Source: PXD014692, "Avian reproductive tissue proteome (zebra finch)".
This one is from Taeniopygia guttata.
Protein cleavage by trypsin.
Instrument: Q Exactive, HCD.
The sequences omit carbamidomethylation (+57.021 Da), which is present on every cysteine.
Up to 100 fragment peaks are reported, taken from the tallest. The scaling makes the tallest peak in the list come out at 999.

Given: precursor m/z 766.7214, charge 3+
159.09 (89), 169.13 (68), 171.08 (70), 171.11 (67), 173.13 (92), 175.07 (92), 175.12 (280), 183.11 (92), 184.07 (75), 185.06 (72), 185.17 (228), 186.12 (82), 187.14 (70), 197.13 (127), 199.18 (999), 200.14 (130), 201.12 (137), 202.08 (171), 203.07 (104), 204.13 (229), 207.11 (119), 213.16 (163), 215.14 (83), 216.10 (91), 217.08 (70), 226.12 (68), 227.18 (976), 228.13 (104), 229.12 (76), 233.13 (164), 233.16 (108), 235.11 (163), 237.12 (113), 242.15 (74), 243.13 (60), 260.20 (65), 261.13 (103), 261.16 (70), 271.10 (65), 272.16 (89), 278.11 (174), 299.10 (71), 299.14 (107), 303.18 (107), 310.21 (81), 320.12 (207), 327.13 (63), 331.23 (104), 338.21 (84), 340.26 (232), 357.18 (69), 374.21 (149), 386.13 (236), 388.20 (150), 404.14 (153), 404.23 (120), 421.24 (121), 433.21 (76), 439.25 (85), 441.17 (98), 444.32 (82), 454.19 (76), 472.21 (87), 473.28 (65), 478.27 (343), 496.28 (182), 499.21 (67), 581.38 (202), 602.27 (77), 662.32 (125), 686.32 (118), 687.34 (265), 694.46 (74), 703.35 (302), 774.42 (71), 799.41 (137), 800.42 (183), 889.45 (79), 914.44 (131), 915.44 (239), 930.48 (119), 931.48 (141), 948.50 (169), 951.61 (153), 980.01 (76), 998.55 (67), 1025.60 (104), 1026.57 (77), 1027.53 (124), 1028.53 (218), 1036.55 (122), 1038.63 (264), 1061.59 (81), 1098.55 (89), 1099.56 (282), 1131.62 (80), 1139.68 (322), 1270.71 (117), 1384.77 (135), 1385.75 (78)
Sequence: DSNSLAYYNMTSGSLIHLALK
Estimated confidence: high
Modified residues: none; Bond coverage: 13 of 20; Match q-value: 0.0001; From protein: Splicing factor 3A subunit 1 (SF3A1, H0ZJW6); Location: 763-783; Protein's organism: Taeniopygia guttata; Residues the ladder does not order: D1-S2, N3-S4, L5-Y7, G13-L15, L20-K21
Ion assignments: a2 = 175.07, b2-H2O = 185.06, b2 = 203.07, y2 = 260.20, b3-H2O = 299.10, y3 = 331.23, b4-H2O = 386.13, b4 = 404.14, y4 = 444.32, b5-H2O = 499.21, y5 = 581.38, y6 = 694.46, y14^2+ = 774.42, y9 = 951.61, y10 = 1038.63, y11 = 1139.68, y12 = 1270.71, y13 = 1384.77